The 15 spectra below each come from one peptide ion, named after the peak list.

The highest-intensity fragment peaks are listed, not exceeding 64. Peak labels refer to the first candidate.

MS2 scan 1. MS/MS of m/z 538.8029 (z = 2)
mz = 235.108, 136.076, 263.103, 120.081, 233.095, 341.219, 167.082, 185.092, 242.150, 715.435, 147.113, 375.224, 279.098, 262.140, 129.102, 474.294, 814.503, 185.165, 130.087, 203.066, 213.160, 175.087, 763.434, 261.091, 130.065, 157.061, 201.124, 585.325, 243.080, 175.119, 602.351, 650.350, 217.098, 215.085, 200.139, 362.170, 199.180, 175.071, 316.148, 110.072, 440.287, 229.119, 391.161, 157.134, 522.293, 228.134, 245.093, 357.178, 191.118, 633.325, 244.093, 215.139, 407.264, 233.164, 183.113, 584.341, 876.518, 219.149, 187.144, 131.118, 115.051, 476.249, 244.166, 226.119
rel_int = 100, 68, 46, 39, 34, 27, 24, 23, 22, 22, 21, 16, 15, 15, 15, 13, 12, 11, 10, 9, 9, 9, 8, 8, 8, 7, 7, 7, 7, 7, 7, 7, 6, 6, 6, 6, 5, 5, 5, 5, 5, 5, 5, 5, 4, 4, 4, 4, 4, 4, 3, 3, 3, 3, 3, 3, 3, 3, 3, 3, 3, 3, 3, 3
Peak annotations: y1 +K (147.11) | y2 +D (262.14) | y3 +L (375.22) | y4 +V (474.29) | y5 +Q (602.35) | y6 +L (715.44) | y7 +V (814.50) | b2 +DF (263.10) | b3 +V (362.17) | y1-H2O (129.10) | y1-NH3 (130.09) | y5-H2O (584.34) | y5-NH3 (585.33) | b2-H2O (245.09) | a2 (235.11) | int VL-CO (185.17) | int QV-CO (200.14) | int LD-CO (201.12) | int VL (213.16) | int QV (228.13) | int LD (229.12) | int LQ (242.15) | int VLQ (341.22) | int VLQV (440.29) | imm. F (120.08)
Interpretation: DFVLQVLDK (0.99)

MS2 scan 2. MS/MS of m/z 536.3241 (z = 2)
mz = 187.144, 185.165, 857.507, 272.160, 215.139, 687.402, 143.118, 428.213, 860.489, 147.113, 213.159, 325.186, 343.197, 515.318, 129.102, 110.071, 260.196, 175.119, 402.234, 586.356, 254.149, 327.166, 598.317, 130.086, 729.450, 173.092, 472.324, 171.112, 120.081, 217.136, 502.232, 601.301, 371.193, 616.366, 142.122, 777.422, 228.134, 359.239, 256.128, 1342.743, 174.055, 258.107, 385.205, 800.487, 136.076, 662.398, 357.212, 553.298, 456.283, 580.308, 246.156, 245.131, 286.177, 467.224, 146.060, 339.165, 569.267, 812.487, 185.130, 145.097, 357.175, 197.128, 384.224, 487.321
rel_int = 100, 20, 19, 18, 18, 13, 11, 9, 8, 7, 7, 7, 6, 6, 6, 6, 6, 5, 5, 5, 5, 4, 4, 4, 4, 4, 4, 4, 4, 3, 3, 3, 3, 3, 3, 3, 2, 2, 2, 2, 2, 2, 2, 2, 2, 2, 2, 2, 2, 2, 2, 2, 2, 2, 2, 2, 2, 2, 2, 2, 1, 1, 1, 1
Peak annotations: y1 +K (147.11) | y2 +I (260.20) | y5 +VQE (616.37) | y6 +L (729.45) | y7 +Q (857.51) | b2 +TL (215.14) | b3 +Q (343.20) | b4 +L (456.28) | y1-H2O (129.10) | y1-NH3 (130.09) | b2-H2O (197.13) | b3-H2O (325.19) | a2 (187.14) | int LV-CO (185.17) | int LV (213.16) | int VQ (228.13) | int QE (258.11) | int VQE-H2O (339.17) | int VQE (357.18) | int QEI (371.19)
Interpretation: TLQLVQEIK (0.99)

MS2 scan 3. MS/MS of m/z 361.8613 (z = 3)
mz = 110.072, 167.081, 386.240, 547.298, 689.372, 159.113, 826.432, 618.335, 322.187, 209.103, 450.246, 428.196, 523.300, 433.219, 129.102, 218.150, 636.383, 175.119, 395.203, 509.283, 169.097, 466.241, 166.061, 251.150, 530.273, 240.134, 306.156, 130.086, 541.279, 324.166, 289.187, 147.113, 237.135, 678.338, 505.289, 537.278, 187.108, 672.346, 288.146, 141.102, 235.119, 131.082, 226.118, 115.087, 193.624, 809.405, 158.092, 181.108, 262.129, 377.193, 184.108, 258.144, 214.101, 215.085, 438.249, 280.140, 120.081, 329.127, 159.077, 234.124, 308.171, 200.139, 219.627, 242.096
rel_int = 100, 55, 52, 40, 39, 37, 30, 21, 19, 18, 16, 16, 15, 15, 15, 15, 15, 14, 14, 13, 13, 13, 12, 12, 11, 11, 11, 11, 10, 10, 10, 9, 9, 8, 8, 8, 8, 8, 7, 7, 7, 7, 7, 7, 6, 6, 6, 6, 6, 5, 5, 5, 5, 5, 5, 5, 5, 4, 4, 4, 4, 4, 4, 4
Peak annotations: y1 +R (175.12) | y2 +F (322.19) | y3 +Q (450.25) | y4 +P (547.30) | y5 +A (618.34) | y6 +A (689.37) | y7 +H (826.43) | b2 +AS (159.08) | b3 +V (258.14) | b4 +H (395.20) | b5 +A (466.24) | b6 +A (537.28) | y1-NH3 (158.09) | y3-NH3 (433.22) | y4-NH3 (530.27) | y6-NH3 (672.35) | y7-NH3 (809.41) | b3-H2O (240.13) | b4-H2O (377.19) | a2 (131.08) | a5 (438.25) | a6 (509.28) | int AP-CO (141.10) | int SV-CO (159.11) | int AP (169.10) | int HA-CO (181.11) | int SV (187.11) | int HA (209.10) | int PQ (226.12) | int VH (237.14) | int HAA (280.14) | int SVH-H2O (306.16) | int VHA (308.17) | int SVH (324.17) | imm. H (110.07) | imm. F (120.08)
Interpretation: ASVHAAPQFR (0.99)

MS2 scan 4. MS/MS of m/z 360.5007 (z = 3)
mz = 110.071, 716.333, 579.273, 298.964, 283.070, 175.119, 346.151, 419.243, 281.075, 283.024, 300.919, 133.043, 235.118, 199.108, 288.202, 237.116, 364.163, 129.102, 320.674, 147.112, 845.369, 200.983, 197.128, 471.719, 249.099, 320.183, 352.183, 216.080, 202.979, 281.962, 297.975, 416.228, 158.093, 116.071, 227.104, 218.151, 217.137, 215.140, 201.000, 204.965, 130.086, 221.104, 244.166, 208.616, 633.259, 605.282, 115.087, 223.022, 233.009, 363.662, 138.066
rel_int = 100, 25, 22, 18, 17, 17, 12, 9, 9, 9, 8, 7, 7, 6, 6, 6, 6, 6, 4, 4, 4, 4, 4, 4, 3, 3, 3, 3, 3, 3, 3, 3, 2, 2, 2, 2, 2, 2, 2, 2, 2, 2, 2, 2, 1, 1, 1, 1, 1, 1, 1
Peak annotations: y1 +R (175.12) | y2 +I (288.20) | y3 +M (419.24) | y4 +C(+57.02) (579.27) | y5 +H (716.33) | y6 +E (845.37) | y7++ +P (471.72) | b2 +HP (235.12) | b3 +E (364.16) | y1-NH3 (158.09) | b3-H2O (346.15) | int PE-CO (199.11) | int PE (227.10) | imm. H (110.07) | imm. C(cam) (133.04)
Interpretation: HPEHC(+57.02)MIR (0.99)

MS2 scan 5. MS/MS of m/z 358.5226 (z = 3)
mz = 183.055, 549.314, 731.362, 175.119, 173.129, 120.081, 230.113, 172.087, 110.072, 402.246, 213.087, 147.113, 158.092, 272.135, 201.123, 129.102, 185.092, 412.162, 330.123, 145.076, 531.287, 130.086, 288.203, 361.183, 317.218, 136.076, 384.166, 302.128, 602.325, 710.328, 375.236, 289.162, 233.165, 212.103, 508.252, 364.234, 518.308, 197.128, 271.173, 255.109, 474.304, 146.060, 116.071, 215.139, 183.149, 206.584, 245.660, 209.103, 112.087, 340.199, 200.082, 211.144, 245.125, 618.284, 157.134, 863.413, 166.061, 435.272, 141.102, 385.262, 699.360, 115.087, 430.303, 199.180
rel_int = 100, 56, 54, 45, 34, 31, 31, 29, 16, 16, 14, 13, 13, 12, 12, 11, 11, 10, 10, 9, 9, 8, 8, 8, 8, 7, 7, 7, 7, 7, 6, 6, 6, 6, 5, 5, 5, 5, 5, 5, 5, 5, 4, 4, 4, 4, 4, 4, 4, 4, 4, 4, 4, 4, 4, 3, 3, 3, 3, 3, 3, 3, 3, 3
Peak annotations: y1 +R (175.12) | y3 +AD (361.18) | y4 +F (508.25) | y6 +AM (710.33) | b3 +LIH (364.23) | b4 +A (435.27) | y1-NH3 (158.09) | y2-H2O (272.14) | a2 (199.18) | imm. H (110.07) | imm. R-NH3 (112.09) | imm. F (120.08)
Interpretation: LIHAMFADR (0.95)

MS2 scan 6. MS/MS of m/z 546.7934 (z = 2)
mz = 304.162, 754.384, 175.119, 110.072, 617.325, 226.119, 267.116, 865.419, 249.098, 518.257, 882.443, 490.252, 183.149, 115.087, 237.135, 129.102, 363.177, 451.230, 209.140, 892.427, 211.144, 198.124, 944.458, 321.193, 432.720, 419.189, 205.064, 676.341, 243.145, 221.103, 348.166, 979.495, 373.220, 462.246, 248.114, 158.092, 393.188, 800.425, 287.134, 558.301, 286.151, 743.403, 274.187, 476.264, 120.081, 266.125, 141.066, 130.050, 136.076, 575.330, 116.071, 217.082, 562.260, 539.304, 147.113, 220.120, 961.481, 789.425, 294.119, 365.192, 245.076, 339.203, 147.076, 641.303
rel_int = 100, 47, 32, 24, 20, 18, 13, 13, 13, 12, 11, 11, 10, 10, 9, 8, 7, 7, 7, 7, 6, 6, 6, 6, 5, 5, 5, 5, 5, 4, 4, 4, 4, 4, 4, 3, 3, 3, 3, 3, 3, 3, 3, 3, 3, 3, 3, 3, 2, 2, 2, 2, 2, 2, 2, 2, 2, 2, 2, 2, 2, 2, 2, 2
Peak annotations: y1 +R (175.12) | y2 +E (304.16) | y3 +D (419.19) | y4 +V (518.26) | y5 +V (617.33) | y6 +H (754.38) | y7 +Q (882.44) | y8 +P (979.50) | y8++ (490.25) | b2 +LP (211.14) | b3 +Q (339.20) | b4 +H (476.26) | b5 +V (575.33) | b7 +VD (789.43) | y1-NH3 (158.09) | y2-H2O (286.15) | y2-NH3 (287.13) | y7-NH3 (865.42) | y7-H2O++ (432.72) | y8-H2O (961.48) | b3-H2O (321.19) | b5-NH3 (558.30) | a2 (183.15) | int PQ-CO (198.12) | int HV-CO (209.14) | int DE-CO (217.08) | int PQ (226.12) | int HV (237.14) | int DE (245.08) | int QH (266.13) | int PQH (363.18) | int QHV (365.19) | int HVVD (451.23) | int PQHV (462.25) | int PQHVVD (676.34) | imm. H (110.07)
Interpretation: LPQHVVDER (0.99)

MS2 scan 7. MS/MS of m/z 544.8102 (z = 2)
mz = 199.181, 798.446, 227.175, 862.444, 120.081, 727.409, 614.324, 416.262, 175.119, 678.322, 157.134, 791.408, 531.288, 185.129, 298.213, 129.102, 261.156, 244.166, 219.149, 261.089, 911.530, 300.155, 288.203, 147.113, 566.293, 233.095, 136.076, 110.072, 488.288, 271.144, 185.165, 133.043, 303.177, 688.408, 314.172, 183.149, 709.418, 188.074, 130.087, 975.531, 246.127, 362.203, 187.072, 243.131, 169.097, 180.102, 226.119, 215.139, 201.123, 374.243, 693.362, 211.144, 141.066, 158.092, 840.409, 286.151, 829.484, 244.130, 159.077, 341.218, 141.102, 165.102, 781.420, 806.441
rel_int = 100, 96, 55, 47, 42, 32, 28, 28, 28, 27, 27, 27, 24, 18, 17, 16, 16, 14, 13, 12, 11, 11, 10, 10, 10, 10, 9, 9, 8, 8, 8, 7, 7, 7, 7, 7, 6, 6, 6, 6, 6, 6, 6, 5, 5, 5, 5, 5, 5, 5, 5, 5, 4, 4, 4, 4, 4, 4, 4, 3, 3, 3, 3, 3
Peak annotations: y1 +R (175.12) | y2 +Q (303.18) | y3 +L (416.26) | y4 +D (531.29) | y5 +M(+15.99) (678.32) | y6 +L (791.41) | y7 +A (862.44) | y8 +L (975.53) | b2 +LL (227.18) | b3 +A (298.21) | y1-NH3 (158.09) | y2-NH3 (286.15) | y5-CH4SO (614.32) | y6-CH4SO (727.41) | y7-CH4SO (798.45) | y8-CH4SO (911.53) | a2 (199.18)
Interpretation: LLALM(+15.99)DLQR (0.99)

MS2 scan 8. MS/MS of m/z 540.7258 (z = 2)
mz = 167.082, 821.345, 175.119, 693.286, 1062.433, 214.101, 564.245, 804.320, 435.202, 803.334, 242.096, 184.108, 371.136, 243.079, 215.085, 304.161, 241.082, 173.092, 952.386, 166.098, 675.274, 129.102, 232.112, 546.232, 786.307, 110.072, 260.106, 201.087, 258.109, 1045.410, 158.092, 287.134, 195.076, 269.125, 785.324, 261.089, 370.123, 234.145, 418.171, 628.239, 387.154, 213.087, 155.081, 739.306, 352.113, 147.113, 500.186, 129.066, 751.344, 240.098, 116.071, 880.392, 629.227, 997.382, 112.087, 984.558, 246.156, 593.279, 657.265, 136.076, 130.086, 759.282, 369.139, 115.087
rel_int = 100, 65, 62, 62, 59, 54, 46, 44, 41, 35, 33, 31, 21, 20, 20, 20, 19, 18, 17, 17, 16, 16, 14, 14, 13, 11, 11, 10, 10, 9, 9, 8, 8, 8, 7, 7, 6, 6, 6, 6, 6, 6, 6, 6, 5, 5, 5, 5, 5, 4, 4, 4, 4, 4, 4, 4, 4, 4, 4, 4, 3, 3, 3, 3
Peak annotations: y1 +R (175.12) | y2 +E (304.16) | y3 +M (435.20) | y4 +E (564.25) | y5 +E (693.29) | y6 +Q (821.35) | y7 +M (952.39) | b2 +QM (260.11) | y1-NH3 (158.09) | y2-NH3 (287.13) | y3-NH3 (418.17) | y4-H2O (546.23) | y5-H2O (675.27) | y6-H2O (803.33) | y6-NH3 (804.32) | b2-H2O (242.10) | b2-NH3 (243.08) | b3-NH3 (371.14) | b5-H2O (628.24) | b5-NH3 (629.23) | b6-H2O (759.28) | a2 (232.11) | int QE-H2O (240.10) | int QE (258.11) | int EM (261.09) | int QEE-H2O (369.14) | int QEE (387.15) | imm. R-NH3 (112.09)
Interpretation: QMQEEMER (0.99)

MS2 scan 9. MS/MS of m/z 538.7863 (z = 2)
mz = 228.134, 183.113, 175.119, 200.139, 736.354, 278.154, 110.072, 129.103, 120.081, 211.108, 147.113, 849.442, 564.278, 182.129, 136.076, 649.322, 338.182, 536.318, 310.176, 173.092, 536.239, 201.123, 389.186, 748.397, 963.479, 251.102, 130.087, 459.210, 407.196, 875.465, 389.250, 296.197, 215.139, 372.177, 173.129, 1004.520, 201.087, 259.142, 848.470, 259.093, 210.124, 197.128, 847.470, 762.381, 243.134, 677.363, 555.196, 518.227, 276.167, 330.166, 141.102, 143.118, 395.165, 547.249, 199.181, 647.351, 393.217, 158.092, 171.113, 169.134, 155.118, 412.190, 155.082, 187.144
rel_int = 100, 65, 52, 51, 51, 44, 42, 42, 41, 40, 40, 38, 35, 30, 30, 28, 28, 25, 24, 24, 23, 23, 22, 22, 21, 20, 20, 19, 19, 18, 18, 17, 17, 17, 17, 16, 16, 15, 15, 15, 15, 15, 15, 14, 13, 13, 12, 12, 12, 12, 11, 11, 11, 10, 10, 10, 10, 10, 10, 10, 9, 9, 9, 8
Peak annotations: y1 +K (147.11) | y2 +M (278.15) | y3 +E (407.20) | y4 +E (536.24) | y5 +I (649.32) | y6 +S (736.35) | y7 +I (849.44) | y8 +N (963.48) | b2 +LN (228.13) | y1-H2O (129.10) | y1-NH3 (130.09) | y3-H2O (389.19) | y4-H2O (518.23) | b2-H2O (210.12) | b2-NH3 (211.11) | a2 (200.14) | int SIE (330.17) | int IEE (372.18) | int SIEE (459.21)
Interpretation: LNISIEEMK (0.99)

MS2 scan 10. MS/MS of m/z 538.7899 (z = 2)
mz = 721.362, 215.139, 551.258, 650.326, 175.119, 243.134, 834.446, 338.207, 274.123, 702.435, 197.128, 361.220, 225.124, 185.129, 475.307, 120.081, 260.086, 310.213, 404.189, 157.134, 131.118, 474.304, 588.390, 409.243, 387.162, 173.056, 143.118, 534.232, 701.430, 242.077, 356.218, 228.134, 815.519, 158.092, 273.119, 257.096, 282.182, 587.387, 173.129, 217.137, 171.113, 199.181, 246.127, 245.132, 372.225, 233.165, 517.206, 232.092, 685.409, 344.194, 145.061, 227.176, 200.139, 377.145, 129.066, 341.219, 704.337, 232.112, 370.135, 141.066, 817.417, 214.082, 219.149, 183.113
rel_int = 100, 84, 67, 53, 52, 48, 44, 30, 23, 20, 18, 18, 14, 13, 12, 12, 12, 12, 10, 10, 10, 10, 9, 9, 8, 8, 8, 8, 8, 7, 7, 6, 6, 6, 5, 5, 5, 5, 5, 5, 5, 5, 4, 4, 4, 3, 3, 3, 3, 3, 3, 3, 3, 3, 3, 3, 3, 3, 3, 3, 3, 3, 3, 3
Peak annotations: y1 +R (175.12) | y3 +ND (404.19) | y4 +F (551.26) | y5 +V (650.33) | y6 +A (721.36) | y7 +I (834.45) | b2 +EL (243.13) | b3 +I (356.22) | y1-NH3 (158.09) | y2-NH3 (273.12) | y3-NH3 (387.16) | y4-NH3 (534.23) | y6-NH3 (704.34) | y7-NH3 (817.42) | b2-H2O (225.12) | b3-H2O (338.21) | b4-H2O (409.24) | a2 (215.14) | int AV-CO (143.12) | int IA-CO (157.13) | int AV (171.11) | int IA (185.13) | int LI-CO (199.18) | int LI (227.18) | int FND (377.15) | imm. F (120.08)
Interpretation: ELIAVFNDR (0.99)

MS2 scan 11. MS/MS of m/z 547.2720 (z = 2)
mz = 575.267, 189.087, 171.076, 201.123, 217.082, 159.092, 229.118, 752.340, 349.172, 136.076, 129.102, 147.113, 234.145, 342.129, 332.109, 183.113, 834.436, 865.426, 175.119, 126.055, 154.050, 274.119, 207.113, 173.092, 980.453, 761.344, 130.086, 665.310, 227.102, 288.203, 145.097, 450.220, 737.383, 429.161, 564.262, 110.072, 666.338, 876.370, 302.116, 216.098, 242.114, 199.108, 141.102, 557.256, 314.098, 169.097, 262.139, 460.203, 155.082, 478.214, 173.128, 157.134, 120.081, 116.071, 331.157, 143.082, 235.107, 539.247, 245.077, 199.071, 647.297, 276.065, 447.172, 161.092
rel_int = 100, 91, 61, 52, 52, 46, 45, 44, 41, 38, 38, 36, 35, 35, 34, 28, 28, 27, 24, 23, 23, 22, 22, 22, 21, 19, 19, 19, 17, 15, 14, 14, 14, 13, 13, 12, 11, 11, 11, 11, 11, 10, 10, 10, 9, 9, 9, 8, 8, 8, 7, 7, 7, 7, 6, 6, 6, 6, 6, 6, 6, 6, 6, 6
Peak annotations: y1 +K (147.11) | y2 +D (262.14) | y3 +S (349.17) | y4 +T (450.22) | y5 +N (564.26) | y6 +T (665.31) | y7 +S (752.34) | y8 +L (865.43) | y9 +D (980.45) | b2 +LD (229.12) | y1-H2O (129.10) | y1-NH3 (130.09) | y3-H2O (331.16) | y5-NH3++ (274.12) | y6-H2O (647.30) | a2 (201.12)
Interpretation: LDLSTNTSDK (0.99)

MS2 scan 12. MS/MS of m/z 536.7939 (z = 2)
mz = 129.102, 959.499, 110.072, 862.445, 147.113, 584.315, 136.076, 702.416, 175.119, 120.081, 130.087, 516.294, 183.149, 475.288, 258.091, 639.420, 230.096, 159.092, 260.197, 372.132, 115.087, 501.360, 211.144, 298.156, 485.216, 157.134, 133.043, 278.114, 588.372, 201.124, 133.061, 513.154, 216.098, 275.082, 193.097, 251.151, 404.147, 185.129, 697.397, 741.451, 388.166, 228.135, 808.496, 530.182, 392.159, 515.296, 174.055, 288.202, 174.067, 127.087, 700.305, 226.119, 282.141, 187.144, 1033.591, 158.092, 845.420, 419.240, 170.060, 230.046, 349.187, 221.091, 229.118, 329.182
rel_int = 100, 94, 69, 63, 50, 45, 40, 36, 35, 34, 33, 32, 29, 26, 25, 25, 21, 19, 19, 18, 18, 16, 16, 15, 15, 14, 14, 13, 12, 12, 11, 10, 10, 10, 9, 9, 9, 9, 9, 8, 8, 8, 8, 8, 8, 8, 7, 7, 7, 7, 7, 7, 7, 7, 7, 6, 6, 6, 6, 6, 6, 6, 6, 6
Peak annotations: y1 +K (147.11) | y2 +L (260.20) | y4 +SQ (475.29) | y5 +L (588.37) | y6 +N (702.42) | y7 +C(+57.02) (862.45) | y8 +P (959.50) | b2 +LP (211.14) | b4 +C(+57.02)N (485.22) | y1-H2O (129.10) | y1-NH3 (130.09) | y7-NH3 (845.42) | a2 (183.15) | int LSQ (329.18) | int PC(+57.02)N (372.13) | int C(+57.02)NL (388.17) | int PC(+57.02)NLSQ (700.31) | imm. C(cam) (133.04)
Interpretation: LPC(+57.02)NLSQLK (0.99)

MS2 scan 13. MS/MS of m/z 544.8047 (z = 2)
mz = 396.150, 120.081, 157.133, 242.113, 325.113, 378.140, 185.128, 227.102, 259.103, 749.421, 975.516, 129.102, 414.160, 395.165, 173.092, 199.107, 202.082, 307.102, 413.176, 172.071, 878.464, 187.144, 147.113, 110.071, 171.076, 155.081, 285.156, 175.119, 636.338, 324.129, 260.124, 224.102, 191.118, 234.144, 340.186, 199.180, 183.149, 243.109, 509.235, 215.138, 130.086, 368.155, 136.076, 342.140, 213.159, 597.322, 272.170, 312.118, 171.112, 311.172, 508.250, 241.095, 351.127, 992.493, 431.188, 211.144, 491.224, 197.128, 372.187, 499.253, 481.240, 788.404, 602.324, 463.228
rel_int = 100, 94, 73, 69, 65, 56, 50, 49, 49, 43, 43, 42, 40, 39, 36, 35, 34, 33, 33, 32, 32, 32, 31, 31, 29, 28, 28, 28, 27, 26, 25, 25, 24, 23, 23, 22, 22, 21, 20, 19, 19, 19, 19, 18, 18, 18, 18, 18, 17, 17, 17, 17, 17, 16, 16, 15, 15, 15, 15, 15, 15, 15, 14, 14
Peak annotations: y1 +K (147.11) | y2 +S (234.14) | y6 (636.34) | y7 +L (749.42) | y8 +E (878.46) | y9 +P (975.52) | b2 +LP (211.14) | b3 +E (340.19) | y1-H2O (129.10) | y1-NH3 (130.09) | a2 (183.15)
Interpretation: LPELASMLSK (0.90)

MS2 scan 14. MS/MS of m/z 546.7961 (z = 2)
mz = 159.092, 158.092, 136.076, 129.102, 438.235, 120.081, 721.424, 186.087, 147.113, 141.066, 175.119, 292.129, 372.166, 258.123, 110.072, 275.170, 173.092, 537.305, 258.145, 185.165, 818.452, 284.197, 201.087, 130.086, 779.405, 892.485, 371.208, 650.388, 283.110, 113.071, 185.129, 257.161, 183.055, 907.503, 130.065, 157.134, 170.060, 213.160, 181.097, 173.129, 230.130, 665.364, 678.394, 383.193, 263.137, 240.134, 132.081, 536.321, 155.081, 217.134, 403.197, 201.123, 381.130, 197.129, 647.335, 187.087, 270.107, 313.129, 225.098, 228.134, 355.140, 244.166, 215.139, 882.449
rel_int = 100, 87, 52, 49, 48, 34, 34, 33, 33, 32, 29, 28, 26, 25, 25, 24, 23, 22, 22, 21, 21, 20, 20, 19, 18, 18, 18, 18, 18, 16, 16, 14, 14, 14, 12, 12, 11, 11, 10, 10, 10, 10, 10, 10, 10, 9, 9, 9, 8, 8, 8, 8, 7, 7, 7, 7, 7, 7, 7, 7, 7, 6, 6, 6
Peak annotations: y1 +K (147.11) | y2 +Q (275.17) | y3 +Y (438.24) | y4 +V (537.31) | y5 +L (650.39) | y6 +A (721.42) | y7 +W (907.50) | b2 +NA (186.09) | b3 +W (372.17) | y1-H2O (129.10) | y1-NH3 (130.09) | y2-H2O (257.16) | y2-NH3 (258.15) | b3-NH3 (355.14) | a2 (158.09) | int AL-CO (157.13) | int AL (185.13) | int LV-CO (185.17) | int LV (213.16) | int AW-CO (230.13) | int AW (258.12) | int VY (263.14) | int ALV (284.20) | int YQ (292.13) | int WAL (371.21) | imm. Y (136.08) | imm. W (159.09)
Interpretation: NAWALVYQK (0.99)

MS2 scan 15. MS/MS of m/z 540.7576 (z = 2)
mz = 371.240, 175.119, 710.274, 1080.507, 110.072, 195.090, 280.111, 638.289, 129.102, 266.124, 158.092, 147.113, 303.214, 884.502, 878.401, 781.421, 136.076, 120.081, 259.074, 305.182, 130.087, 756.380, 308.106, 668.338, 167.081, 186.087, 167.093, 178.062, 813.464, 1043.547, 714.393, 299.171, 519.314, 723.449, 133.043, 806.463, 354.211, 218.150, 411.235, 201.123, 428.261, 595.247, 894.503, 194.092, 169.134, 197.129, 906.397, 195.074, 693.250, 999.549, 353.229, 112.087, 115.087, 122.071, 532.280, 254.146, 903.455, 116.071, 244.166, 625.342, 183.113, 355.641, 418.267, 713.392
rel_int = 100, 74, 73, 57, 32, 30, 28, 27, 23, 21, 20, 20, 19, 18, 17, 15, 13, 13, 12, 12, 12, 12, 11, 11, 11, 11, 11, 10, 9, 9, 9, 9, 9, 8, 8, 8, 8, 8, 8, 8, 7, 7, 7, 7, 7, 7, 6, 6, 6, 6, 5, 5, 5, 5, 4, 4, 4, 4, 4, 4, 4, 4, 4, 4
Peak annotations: y1 +R (175.12) | y3 +PV (371.24) | b2 +C(+57.02)F (308.11) | b4 +MR (595.25) | b5 +D (710.27) | b5++ (355.64) | b7 +PV (906.40) | y1-NH3 (158.09) | y3-H2O (353.23) | y3-NH3 (354.21) | y5-NH3 (625.34) | y6-NH3 (756.38) | y7-NH3 (903.46) | b5-NH3 (693.25) | a1 (133.04) | a2 (280.11) | a7 (878.40) | precursor (1080.51) | int PV-CO (169.13) | int PV (197.13) | imm. R-NH3 (112.09) | imm. F (120.08)
Interpretation: C(+57.02)FMRDPVR (0.95)

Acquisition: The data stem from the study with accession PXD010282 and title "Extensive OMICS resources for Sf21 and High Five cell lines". Species listed for the study: Spodoptera frugiperda and Trichoplusia ni. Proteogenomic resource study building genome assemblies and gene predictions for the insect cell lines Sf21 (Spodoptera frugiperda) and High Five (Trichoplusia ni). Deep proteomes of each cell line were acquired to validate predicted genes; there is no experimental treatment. Sample conditions: strain: Sf21; material: cells; extract: tryptic peptides, high pH reversed-phase prefractionated; method: MaxQuant Andromeda peak list, HCD FTMS. Digestion: trypsin. Peaks come from MaxQuant's processed lists, in which most multiply charged fragments are given as 1+.